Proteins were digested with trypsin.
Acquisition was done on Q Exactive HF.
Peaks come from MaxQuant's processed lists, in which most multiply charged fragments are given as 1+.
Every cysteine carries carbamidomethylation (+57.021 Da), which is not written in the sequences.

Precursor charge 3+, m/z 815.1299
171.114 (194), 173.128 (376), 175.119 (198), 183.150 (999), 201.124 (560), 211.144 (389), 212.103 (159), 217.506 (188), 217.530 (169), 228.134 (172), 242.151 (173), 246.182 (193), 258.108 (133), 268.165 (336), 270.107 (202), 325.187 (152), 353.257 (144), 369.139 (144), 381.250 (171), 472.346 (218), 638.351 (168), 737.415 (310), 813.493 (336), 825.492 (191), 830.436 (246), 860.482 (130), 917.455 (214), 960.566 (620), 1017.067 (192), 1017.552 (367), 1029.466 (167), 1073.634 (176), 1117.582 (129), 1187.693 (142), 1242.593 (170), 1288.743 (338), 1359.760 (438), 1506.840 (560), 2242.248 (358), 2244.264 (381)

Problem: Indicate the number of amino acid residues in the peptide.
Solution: 22 residues.

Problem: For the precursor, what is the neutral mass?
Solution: The m/z less the proton mass (1.00728), all multiplied by 3, is 2442.368 Da.

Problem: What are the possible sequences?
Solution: VTPIGLQEVFATNLFGHFLLVK [99%]

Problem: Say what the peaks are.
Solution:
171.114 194 unknown
173.128 376 a2
175.119 198 unknown
183.150 999 unknown
201.124 560 b2
211.144 389 unknown
212.103 159 unknown
217.506 188 unknown
217.530 169 unknown
228.134 172 unknown
242.151 173 unknown
246.182 193 y2
258.108 133 unknown
268.165 336 int PIG
270.107 202 unknown
325.187 152 unknown
353.257 144 unknown
369.139 144 unknown
381.250 171 int PIGL
472.346 218 y4
638.351 168 int PIGLQE
737.415 310 unknown
813.493 336 y7
825.492 191 unknown
830.436 246 unknown
860.482 130 unknown
917.455 214 unknown
960.566 620 y8
1017.067 192 y18++
1017.552 367 unknown
1029.466 167 unknown
1073.634 176 y9
1117.582 129 unknown
1187.693 142 y10
1242.593 170 unknown
1288.743 338 y11
1359.760 438 y12
1506.840 560 y13
2242.248 358 unknown
2244.264 381 unknown

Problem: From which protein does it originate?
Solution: 3-keto-steroid reductase/17-beta-hydroxysteroid dehydrogenase 7 (hsd17b7, Q08BC5), residues 130 to 151.